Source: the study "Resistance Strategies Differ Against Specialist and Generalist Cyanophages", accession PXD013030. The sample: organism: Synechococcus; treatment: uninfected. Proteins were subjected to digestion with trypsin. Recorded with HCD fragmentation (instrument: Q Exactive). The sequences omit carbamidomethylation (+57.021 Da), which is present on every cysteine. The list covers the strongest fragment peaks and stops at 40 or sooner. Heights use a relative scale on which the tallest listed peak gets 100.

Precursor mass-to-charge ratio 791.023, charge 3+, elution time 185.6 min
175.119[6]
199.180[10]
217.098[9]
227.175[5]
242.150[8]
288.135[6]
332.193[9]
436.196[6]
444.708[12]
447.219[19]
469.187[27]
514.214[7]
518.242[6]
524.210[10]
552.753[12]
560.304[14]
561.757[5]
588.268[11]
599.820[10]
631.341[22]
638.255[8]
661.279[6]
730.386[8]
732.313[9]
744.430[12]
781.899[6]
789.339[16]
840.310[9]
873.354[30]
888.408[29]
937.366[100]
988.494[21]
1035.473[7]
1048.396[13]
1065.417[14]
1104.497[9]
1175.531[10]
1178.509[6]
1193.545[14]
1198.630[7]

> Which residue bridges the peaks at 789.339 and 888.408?
The gap comes to 99.069. The residue that fits is valine (V), residue mass 99.068.

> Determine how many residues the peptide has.
23 residues in total.

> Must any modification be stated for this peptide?
Yes, it is modified: oxidation on M20.

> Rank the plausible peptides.
1. PETGEFAGVFSAIQPSDSDM(+15.99)GGR: 99%

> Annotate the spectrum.
* 175.12 = y1
* 242.15 = int. IQ
* 436.20 = y4
* 469.19 = y9²⁺
* 514.21 = b5
* 524.21 = y10-H2O²⁺
* 638.26 = y6
* 661.28 = b6
* 732.31 = b7
* 789.34 = b8
* 840.31 = y8
* 888.41 = b9
* 937.37 = y9
* 1035.47 = b10
* 1048.40 = y10-NH3
* 1065.42 = y10
* 1104.50 = b11-H2O
* 1175.53 = b12-H2O
* 1178.51 = y11
* 1193.55 = b12

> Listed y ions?
y1, y4, y6, y8, y9, y10 and y11.

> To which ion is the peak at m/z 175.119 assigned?
m/z 175.119 represents y1, namely the last residue (R), charge 1+.

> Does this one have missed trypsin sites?
None present.